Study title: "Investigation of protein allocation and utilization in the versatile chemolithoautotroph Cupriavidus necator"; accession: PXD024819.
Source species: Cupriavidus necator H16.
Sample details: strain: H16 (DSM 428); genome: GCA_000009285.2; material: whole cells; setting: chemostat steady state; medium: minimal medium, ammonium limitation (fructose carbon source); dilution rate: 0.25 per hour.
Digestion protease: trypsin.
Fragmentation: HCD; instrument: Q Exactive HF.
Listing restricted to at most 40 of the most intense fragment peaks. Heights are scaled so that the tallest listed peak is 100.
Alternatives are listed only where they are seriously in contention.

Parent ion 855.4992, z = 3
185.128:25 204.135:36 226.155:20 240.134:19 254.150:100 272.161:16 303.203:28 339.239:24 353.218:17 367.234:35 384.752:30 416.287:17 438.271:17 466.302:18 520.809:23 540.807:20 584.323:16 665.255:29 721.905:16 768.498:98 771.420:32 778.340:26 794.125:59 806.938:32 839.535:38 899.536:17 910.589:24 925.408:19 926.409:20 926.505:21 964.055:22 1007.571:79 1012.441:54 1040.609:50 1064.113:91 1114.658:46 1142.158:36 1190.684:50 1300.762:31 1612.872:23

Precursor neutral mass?
2563.476 Da, i.e. (m/z − 1.00728) × 3.

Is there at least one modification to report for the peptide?
Yes. Modification entry: deamidation on N12.

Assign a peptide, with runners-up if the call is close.
IAPGVLSEILRN[Deamidated]SVGFAAPAALLVGK - 0.95

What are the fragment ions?
185.128  b2
204.135  y2
240.134  int. AAP
254.150  int. PGV
303.203  y3
353.218  int. PAAL
367.234  int. PGVL
384.752  y8^2+
416.287  y4
438.271  b5
466.302  int. PAALL
520.809  y11-NH3^2+
768.498  y8
794.125  y24^3+
839.535  y9
899.536  y18^2+
964.055  y19^2+
1007.571  y20^2+
1040.609  y11-NH3
1064.113  y21^2+
1114.658  y12
1142.158  y23^2+
1190.684  y24^2+
1300.762  y14